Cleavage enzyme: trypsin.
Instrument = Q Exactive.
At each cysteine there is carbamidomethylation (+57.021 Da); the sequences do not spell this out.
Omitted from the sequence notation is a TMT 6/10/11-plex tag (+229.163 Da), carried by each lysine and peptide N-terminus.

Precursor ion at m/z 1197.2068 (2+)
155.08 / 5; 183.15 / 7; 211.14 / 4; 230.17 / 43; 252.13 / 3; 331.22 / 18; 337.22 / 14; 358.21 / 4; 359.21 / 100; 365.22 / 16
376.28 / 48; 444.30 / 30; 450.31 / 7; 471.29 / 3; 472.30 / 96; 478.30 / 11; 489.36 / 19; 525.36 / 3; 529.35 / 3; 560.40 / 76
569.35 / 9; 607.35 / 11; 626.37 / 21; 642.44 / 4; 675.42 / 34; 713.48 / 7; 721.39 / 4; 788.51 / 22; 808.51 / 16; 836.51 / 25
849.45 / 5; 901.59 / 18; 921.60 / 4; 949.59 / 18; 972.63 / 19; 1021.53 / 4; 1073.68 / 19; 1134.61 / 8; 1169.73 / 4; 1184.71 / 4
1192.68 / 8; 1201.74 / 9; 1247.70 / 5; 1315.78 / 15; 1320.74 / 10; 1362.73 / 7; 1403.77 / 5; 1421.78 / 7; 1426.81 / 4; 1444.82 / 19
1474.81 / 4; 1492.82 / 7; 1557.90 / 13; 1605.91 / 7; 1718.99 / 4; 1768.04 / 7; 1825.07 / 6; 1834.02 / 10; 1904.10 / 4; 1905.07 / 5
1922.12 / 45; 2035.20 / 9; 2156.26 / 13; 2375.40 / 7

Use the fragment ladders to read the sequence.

Precursor at m/z 1197.2068 and 2+, hence neutral mass 2392.399 Da.

y series, C-terminal end first, starting from the mass of water plus a proton (19.018):
y1 376.28: +357.26 = K(+229.16)
y2 489.36: +113.08 = L/I
y3 560.40: +71.04 = A
y4 675.42: +115.02 = D
y5 788.51: +113.09 = L/I
y6 901.59: +113.08 = L/I
y7 972.63: +71.04 = A
y8 1073.68: +101.05 = T
y9 1201.74: +128.06 = Q
y10 1315.78: +114.04 = N
y11 1444.82: +129.04 = E
y12 1557.90: +113.08 = L/I
y14 1768.04: +210.14 = a gap that could be L/I + P
y15 1825.07: +57.03 = G
y16 1922.12: +97.05 = P
y17 2035.20: +113.08 = L/I
From the end of the y ladder to the whole peptide (MH+): 358.21 = E with the terminal +229.16

b ions, from the N-terminus, starting at a proton (1.007):
b1 359.21: +358.20 = E with the terminal +229.16
b2 472.30: +113.09 = L/I
b3 569.35: +97.05 = P
b4 626.37: +57.02 = G
b6 836.51: +210.14 = a gap that could be L/I + P
b7 949.59: +113.08 = L/I
b9 1192.68: +243.09 = a gap that could be D + Q, or E + N, or G + W
b10 1320.74: +128.06 = Q
b11 1421.78: +101.04 = T
b12 1492.82: +71.04 = A
b13 1605.91: +113.09 = L/I
b14 1718.99: +113.08 = L/I
b15 1834.02: +115.03 = D
Subtracting water and the last b ion from MH+: 541.38 = residues not identified by this step

Together the steps give ELPG<gap 210.14>LENQTALLDALK, with each open stretch written as its mass. Each L may be isoleucine.

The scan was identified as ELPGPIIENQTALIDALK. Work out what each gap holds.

210.14 = PI (calculated 210.137)
Peptide mass: 2392.398 Da (calculated).

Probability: 99%
Ion assignments: 155.08 = PG internal; 183.15 = LP-CO internal; 211.14 = LP internal; 230.17 = intact tag; 252.13 = PGP internal; 331.22 = a1; 359.21 = b1; 365.22 = LPGP internal; 376.28 = y1; 444.30 = a2; 472.30 = b2; 478.30 = PGPII internal; 489.36 = y2; 560.40 = y3; 569.35 = b3; 607.35 = PGPIIE internal; 626.37 = b4; 675.42 = y4; 788.51 = y5; 808.51 = a6; 836.51 = b6; 901.59 = y6; 921.60 = a7; 949.59 = b7; 972.63 = y7; 1073.68 = y8; 1184.71 = y9-NH3; 1192.68 = b9; 1201.74 = y9; 1315.78 = y10; 1320.74 = b10; 1403.77 = b11-H2O; 1421.78 = b11; 1426.81 = y11-H2O; 1444.82 = y11; 1474.81 = b12-H2O; 1492.82 = b12; 1557.90 = y12; 1605.91 = b13; 1718.99 = b14; 1768.04 = y14; 1825.07 = y15; 1834.02 = b15; 1904.10 = y16-H2O; 1922.12 = y16; 2035.20 = y17